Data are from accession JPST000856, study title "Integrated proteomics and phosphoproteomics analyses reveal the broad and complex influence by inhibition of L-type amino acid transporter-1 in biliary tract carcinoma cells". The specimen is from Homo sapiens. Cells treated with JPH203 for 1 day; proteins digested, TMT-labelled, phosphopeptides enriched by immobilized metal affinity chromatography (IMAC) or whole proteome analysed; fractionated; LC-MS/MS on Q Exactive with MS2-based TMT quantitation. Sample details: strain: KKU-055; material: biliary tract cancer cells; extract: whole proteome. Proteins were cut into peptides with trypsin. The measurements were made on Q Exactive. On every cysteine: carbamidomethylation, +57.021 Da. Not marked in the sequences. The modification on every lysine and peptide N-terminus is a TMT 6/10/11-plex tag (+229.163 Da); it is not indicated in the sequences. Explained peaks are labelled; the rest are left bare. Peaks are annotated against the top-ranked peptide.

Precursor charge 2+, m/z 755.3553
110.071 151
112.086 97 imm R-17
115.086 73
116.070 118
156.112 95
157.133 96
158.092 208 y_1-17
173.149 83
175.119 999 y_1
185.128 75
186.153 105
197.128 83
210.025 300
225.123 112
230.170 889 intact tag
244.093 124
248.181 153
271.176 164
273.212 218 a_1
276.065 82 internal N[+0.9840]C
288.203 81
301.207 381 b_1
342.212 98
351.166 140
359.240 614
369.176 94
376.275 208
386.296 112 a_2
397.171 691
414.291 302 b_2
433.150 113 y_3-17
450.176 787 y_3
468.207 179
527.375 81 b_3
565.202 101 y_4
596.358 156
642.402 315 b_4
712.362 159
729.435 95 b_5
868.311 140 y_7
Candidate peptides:
#1 ALLDSSEN[+0.9840]CDR: 99%
Modified residues: deamidation on N8 | Molecular formula: C57[13C]4H101N16[15N]O25S | Theoretical neutral mass: 1508.6980 Da | Mass error: -1.3 ppm | Intensity explained: 54% | Cleavages seen: 8 of 10 | From protein: Regulation of nuclear pre-mRNA domain-containing protein 2 (RPRD2, Q5VT52) | Taxon: Homo sapiens | Precursor neutral mass: 1508.696 Da | Residues whose order the peaks leave open: S6-E7, C9-D10